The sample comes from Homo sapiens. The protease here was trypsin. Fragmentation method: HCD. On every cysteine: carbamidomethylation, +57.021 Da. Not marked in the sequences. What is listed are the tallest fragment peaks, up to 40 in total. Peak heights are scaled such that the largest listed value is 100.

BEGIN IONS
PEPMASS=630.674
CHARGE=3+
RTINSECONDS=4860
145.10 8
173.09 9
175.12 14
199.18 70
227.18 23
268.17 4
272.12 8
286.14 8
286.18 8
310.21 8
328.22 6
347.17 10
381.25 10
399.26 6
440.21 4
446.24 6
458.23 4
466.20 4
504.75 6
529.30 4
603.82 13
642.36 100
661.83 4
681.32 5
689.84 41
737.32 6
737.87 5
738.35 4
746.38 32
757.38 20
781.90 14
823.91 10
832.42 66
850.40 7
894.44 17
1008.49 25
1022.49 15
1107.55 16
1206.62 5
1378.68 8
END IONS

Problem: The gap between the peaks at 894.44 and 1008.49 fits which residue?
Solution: Spacing 114.05 -> asparagine (N), residue mass 114.04.

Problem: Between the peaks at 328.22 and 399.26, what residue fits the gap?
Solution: The distance between the peaks is 71.04, which fits the residue mass of alanine (A), 71.04.

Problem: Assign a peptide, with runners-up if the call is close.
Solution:
1. LITAIGDVVNHDPVVGDR, probability 99%

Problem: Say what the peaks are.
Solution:
| m/z | ion |
|---|---|
| 145.10 | int. TA-CO |
| 173.09 | int. TA |
| 175.12 | y1 |
| 199.18 | a2 |
| 227.18 | b2 |
| 268.17 | int. ITA-H2O |
| 272.12 | int. GDV |
| 286.14 | int. IGD |
| 286.18 | int. ITA |
| 310.21 | b3-H2O |
| 328.22 | b3 |
| 347.17 | y3 |
| 381.25 | b4-H2O |
| 399.26 | b4 |
| 446.24 | y4 |
| 466.20 | int. VNHD |
| 504.75 | y9^2+ |
| 603.82 | y11^2+ |
| 642.36 | y6 |
| 681.32 | y13-NH3^2+ |
| 689.84 | y13^2+ |
| 737.87 | y14-NH3^2+ |
| 746.38 | y14^2+ |
| 757.38 | y7 |
| 781.90 | y15^2+ |
| 823.91 | y16-NH3^2+ |
| 832.42 | y16^2+ |
| 894.44 | y8 |
| 1008.49 | y9 |
| 1107.55 | y10 |
| 1206.62 | y11 |
| 1378.68 | y13 |

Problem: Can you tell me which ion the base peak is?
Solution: m/z 642.36 corresponds to y6, i.e. the last 6 residues (PVVGDR), charge 1+.